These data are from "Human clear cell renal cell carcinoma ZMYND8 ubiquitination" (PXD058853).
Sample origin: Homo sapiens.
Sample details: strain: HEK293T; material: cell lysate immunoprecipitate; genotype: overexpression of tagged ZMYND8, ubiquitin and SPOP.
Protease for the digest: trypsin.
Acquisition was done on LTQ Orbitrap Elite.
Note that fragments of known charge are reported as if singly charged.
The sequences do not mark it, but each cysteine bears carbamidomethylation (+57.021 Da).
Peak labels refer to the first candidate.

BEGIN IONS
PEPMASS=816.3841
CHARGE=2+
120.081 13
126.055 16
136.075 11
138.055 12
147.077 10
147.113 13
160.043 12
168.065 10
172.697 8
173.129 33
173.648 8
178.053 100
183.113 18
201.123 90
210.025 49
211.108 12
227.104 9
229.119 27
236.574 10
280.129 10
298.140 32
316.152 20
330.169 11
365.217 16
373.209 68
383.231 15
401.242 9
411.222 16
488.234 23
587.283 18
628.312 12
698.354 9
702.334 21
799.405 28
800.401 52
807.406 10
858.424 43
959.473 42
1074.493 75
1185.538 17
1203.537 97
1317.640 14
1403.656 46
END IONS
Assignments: 147.113: y1 +K, 373.209: y3 +PE, 488.234: y4 +D, 702.334: y6 +DV, 858.424: y8 +GV, 959.473: y9 +T, 1074.493: y10 +D, 1203.537: y11 +E, 1403.656: y13 +SI, 229.119: b2 +EV, 316.152: b3 +S, 1185.538: y11-18, 211.108: b2-18, 298.140: b3-18, 411.222: b4-18, 201.123: a2, 227.104: internal PE, 330.169: internal SIE
First choice: EVSIEDTGVDVDPEK
P(correct): 0.99
Alternatives: none
Mods: none
Molecular formula: C68H110N16O30
Cleavages seen: 10 of 14
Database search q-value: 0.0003